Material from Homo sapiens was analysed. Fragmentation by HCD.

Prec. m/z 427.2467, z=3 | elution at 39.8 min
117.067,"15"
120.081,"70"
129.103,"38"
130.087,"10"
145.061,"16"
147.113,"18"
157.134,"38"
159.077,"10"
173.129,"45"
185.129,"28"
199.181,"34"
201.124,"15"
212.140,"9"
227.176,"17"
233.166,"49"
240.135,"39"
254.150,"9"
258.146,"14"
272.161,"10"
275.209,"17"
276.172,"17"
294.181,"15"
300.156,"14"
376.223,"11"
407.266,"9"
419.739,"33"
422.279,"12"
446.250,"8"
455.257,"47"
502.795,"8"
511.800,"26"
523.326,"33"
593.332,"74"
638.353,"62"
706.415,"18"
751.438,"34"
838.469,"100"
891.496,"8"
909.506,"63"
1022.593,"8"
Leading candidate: GSILASLDTFKK
ID confidence: very high, 99%
Mods: none
Molecular formula: C58H98N14O18
Theoretical neutral mass: 1278.7184 Da
Explained intensity: 83%
Bond coverage: 10 of 11
Fragment assignments: 147.113 y1, 275.209 y2, 422.279 y3, 523.326 y4, 638.353 y5, 751.438 y6, 376.223 y6++, 838.469 y7, 419.739 y7++, 909.506 y8, 455.257 y8++, 1022.593 y9, 511.800 y9++, 145.061 b2, 258.146 b3, 129.103 y1-H2O, 130.087 y1-NH3, 891.496 y8-H2O, 446.250 y8-H2O++, 502.795 y9-H2O++, 240.135 b3-H2O, 117.067 a2, 157.134 internal LA-CO, 159.077 internal AS, 173.129 internal SI-CO, 185.129 internal LA, 199.181 internal IL-CO, 201.124 internal SI, 227.176 internal IL, 254.150 internal LAS-H2O, 272.161 internal LAS, 276.172 internal FK, 120.081 immonium F